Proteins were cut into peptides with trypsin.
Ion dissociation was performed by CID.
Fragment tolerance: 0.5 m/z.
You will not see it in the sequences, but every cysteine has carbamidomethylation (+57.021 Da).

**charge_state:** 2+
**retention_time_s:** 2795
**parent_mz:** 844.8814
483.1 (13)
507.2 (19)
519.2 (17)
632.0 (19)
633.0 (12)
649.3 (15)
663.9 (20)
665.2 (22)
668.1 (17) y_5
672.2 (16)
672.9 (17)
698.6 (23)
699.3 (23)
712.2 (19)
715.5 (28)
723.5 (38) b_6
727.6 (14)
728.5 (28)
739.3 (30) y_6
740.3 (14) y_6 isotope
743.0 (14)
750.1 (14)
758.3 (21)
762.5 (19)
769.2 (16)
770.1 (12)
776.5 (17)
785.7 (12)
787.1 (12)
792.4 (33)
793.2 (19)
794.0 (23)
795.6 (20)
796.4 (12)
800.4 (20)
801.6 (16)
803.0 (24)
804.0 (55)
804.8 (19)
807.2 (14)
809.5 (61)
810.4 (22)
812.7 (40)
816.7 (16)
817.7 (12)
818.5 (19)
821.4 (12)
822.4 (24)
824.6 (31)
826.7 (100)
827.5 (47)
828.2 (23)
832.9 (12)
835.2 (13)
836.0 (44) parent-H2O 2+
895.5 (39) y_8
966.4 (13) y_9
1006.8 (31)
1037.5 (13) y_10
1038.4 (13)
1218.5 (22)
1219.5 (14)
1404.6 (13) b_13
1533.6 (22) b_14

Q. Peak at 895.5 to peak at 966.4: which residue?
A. They sit 70.9 apart, and that matches alanine (A) (residue mass 71.0).

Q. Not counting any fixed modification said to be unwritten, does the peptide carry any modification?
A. None.

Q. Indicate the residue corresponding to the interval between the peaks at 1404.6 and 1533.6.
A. The spacing comes out at 129.0. That corresponds to glutamate (E), residue mass 129.0.

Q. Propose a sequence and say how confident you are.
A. YETEEAAGVAHFVEH (0.99)

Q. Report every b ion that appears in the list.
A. b6, b13 and b14.

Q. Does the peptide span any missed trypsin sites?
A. None were missed.

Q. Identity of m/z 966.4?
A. The peak at m/z 966.4 comes from y_9, that is, the last 9 residues (AGVAHFVEH), charge 1+.

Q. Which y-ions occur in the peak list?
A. y5, y6, y8, y9 and y10.